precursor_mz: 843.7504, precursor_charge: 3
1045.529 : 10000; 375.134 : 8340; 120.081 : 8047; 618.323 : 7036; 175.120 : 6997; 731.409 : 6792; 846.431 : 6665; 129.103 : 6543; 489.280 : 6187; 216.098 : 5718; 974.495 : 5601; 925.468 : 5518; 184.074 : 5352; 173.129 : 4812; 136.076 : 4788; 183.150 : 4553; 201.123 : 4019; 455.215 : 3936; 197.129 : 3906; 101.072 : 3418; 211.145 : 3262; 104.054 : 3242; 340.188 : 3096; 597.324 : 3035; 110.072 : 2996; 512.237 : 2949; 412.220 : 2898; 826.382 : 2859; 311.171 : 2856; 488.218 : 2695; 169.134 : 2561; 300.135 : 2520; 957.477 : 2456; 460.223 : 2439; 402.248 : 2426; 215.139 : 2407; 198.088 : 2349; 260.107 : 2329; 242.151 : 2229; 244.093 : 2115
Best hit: NTITMVAEPLEDGIAQDIESGAVR (90%)
PTMs: none
Chemical formula: C106H177N29O40S
Theoretical neutral mass: 2528.2428 Da
Matched intensity: 60%
Bond coverage: 10 of 23
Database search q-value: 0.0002
From protein: U5 small nuclear ribonucleoprotein component (NCU02572, Q7SHP3)
Protein positions: 698-721
Protein's organism: Neurospora crassa
Observed mass: 2528.229 Da
Matched peaks: 101.072 = immonium Q, 104.054 = immonium M, 175.120 = y1, 183.150 = internal PL-CO, 197.129 = internal TI-H2O, 198.088 = b2-H2O, 211.145 = internal PL, 215.139 = internal TI, 216.098 = b2, 242.151 = internal GIA, 244.093 = internal QD, 311.171 = b3-H2O, 340.188 = internal EPL, 402.248 = y4, 412.220 = b4-H2O, 455.215 = internal PLED, 489.280 = y5, 512.237 = internal PLEDG, 618.323 = y6, 731.409 = y7, 846.431 = y8, 957.477 = b9, 974.495 = y9, 1045.529 = y10

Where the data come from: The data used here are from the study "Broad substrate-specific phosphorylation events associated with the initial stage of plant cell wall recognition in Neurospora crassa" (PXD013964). The sample comes from Neurospora crassa. Sample conditions: strain: FGSC 2489; genotype: wild type; medium: Vogel's salts, pre-grown on 2% sucrose; treatment: cellobiose; dose: 0.5%; time: 2 minute. Protein cleavage by trypsin. The instrument in this experiment was Q Exactive.